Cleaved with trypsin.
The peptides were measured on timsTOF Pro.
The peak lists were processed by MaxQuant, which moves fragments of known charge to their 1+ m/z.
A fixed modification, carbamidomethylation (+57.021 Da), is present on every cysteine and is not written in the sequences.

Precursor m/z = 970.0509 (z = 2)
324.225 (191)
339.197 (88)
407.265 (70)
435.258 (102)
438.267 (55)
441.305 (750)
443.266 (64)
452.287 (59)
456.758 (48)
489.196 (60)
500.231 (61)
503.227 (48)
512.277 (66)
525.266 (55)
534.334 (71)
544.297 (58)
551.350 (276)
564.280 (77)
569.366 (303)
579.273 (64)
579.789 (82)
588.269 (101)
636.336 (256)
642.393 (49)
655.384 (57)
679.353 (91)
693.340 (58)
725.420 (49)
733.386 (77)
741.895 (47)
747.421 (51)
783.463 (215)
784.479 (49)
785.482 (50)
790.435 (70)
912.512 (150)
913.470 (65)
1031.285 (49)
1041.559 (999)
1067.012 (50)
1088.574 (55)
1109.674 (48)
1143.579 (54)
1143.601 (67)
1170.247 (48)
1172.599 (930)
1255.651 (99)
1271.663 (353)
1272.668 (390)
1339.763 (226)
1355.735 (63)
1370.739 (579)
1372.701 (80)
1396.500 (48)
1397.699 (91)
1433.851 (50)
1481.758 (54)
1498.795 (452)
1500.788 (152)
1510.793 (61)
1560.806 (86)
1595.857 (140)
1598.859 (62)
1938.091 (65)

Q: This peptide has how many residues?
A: Its length is 18 residues.

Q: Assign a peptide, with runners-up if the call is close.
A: KGGISNILEEMVVQPLLV
Match confidence: 0.99

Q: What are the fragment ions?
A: 441.305 y4; 569.366 y5; 443.266 b5; 783.463 b8; 912.512 b9; 456.758 b9 2+; 1041.559 b10; 1172.599 b11; 1271.663 b12; 636.336 b12 2+; 1370.739 b13; 1498.795 b14; 1595.857 b15; 339.197 b4-NH3; 512.277 b10-H2O 2+; 1481.758 b14-NH3; 452.287 QPLL internal; 1272.668 b12 M+1

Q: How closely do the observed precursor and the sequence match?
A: +0.7 ppm, based on a calculated m/z of 970.0503.

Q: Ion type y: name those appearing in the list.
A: y4 and y5.

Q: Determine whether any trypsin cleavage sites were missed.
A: The number of missed sites is 1: after K1.